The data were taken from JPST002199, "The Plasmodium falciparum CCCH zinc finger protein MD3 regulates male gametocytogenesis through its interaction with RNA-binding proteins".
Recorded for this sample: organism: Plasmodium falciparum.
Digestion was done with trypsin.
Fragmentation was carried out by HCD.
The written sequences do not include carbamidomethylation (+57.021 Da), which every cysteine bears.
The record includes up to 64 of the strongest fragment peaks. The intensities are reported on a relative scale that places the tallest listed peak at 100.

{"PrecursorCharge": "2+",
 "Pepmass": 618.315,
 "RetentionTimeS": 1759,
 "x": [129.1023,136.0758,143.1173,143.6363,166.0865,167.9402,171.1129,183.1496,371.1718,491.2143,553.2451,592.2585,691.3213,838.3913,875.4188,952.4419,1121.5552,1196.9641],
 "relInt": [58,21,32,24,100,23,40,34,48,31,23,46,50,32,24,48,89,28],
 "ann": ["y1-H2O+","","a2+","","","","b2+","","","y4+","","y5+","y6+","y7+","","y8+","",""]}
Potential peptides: {"VAINFVTNDDK": "99%"}
Modified residues: none | Elemental formula: C54H86N14O19 | Backbone bonds with an ion: 6 of 10 | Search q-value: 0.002 | Measured neutral mass: 1234.615 Da | Cleavage: one end was not made by the enzyme